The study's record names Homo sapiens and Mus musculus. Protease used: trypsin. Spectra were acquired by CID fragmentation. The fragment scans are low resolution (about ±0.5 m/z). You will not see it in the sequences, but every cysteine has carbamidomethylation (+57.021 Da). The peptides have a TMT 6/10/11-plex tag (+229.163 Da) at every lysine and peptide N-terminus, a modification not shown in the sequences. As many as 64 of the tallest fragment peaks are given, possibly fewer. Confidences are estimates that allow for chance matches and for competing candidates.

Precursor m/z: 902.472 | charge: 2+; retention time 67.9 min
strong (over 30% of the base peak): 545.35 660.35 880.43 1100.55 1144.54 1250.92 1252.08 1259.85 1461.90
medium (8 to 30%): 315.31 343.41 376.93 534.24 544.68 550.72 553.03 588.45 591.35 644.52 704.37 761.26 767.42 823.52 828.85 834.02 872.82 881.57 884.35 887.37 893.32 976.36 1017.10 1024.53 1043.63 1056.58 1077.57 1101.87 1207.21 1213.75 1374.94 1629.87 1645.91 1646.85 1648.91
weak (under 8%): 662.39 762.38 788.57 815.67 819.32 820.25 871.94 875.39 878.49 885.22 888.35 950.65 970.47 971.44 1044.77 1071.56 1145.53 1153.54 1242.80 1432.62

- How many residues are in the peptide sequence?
  It contains 14 residues.

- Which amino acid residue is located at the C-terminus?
  R = arginine.

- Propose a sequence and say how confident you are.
  1. ISDDTPLEIMTSPR, probability 99%

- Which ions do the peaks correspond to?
  315.31 is a1, 343.41 is b1, 545.35 is b3, 591.35 is y5, 660.35 is b4, 704.37 is y6, 761.26 is b5, 762.38 is b5 isotope, 893.32 is p-H2O++, 971.44 is b7, 1043.63 is y9, 1044.77 is y9 isotope, 1100.55 is b8, 1144.54 is y10, 1145.53 is y10 isotope, 1213.75 is b9, 1242.80 is y11-NH3, 1259.85 is y11, 1461.90 is y13, 1629.87 is b13

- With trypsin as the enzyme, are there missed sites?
  No.